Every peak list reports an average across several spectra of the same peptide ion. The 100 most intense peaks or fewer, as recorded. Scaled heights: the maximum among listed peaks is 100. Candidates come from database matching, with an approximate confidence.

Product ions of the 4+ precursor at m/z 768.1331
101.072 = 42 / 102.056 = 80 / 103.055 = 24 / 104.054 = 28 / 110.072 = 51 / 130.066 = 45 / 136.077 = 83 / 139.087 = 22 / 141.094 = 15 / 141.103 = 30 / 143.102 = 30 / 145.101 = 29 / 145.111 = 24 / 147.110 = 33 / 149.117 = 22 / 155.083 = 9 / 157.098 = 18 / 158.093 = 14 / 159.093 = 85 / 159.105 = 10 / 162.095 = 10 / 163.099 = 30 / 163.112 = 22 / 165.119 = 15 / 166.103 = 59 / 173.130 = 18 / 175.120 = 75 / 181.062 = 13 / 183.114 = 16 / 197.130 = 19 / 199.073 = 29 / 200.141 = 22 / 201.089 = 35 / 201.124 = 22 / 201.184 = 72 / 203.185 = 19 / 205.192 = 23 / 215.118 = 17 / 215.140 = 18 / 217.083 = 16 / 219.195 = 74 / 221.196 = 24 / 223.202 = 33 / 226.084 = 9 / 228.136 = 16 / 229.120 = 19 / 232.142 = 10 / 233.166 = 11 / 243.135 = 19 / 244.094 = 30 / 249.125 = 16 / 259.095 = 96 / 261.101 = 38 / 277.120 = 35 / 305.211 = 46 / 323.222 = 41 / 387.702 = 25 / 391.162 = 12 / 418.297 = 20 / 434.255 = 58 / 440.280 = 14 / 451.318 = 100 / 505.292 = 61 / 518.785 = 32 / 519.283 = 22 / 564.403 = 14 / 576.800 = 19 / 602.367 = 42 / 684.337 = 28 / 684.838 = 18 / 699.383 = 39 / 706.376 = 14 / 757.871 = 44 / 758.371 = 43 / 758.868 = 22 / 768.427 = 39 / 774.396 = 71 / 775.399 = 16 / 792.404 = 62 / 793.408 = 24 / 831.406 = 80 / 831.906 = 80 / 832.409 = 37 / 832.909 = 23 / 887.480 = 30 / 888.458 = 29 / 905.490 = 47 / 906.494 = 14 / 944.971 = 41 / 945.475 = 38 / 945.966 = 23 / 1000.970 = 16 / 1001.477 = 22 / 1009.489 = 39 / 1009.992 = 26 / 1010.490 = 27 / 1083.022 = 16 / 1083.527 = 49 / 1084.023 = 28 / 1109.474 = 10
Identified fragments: 102.056 -> Imm-E | 136.077 -> Imm-Y | 158.093 -> y(1)-17 | 175.120 -> y(1) | 215.118 -> y(2)-17 | 228.136 -> int AVG | 232.142 -> y(2) | 305.211 -> cleaved tag | 391.162 -> int FEN | 434.255 -> b(1) | 505.292 -> b(2) | 518.785 -> y(9)^2 | 519.283 -> y(9)^2 isotope | 602.367 -> y(6) | 684.337 -> y(12)^2 | 684.838 -> y(12)^2 isotope | 699.383 -> y(7)-18 | 757.871 -> y(13)^2 | 758.371 -> y(13)^2 isotope | 758.868 -> y(13)^2 2nd isotope | 774.396 -> b(5)-18 | 775.399 -> b(5)-18 isotope | 792.404 -> b(5) | 793.408 -> b(5) isotope | 831.406 -> y(14)^2 | 831.906 -> y(14)^2 isotope | 832.409 -> y(14)^2 2nd isotope | 832.909 -> y(14)^2 3rd isotope | 887.480 -> b(6)-18 | 905.490 -> b(6) | 906.494 -> b(6) isotope | 944.971 -> y(16)^2 | 945.475 -> y(16)^2 isotope | 945.966 -> y(16)^2 2nd isotope | 1000.970 -> y(17)-17^2 | 1001.477 -> y(17)-17^2 isotope | 1009.489 -> y(17)^2 | 1009.992 -> y(17)^2 isotope | 1010.490 -> y(17)^2 2nd isotope | 1083.022 -> y(18)^2
Suggested sequence: (itraq8)-EAAESLFENLFFSEDRYDLSAVGR (very strong, 99%)
Molecular formula: C130[13C]7H205N34[15N]O45
Calculated mass: 3068.5034 Da
Source protein: DNA-directed RNA polymerase subunit beta (rpoB, P0A8V2)
Species: Escherichia coli

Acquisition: Biological source: Escherichia coli. Fragmentation: HCD.